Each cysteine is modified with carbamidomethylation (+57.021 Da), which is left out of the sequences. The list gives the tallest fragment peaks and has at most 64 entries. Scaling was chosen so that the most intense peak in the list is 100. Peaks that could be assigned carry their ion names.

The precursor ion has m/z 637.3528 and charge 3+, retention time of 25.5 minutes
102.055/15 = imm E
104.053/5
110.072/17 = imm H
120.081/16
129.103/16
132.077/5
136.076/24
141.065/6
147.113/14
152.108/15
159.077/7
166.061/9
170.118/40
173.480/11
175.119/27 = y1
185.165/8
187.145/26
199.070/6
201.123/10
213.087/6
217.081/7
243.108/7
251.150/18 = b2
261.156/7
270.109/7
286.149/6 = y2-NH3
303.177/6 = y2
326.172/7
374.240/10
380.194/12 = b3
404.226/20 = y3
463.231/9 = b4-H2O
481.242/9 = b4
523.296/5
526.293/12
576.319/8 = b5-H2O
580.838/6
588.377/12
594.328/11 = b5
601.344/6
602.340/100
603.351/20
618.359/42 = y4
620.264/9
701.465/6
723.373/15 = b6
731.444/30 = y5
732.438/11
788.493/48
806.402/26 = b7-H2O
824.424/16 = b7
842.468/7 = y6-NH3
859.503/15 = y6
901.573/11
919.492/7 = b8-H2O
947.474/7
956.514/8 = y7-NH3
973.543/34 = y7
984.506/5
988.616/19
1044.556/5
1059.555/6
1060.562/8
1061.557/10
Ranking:
  IHETIETINQLK[+86.0368]TQR - 90%
Elemental formula: C82H140N24O28
Mass error: +5.1 ppm
Share of listed intensity explained: 38%
Bonds covered: 13 of 14
Organism: Mus musculus
Order not shown by the fragments: I1-H2

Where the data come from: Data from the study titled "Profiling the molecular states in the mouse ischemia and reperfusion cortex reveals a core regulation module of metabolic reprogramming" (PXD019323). The sample comes from Mus musculus. The proteins were cleaved with trypsin. For these measurements the instrument was Q Exactive Plus and fragmentation was done by HCD.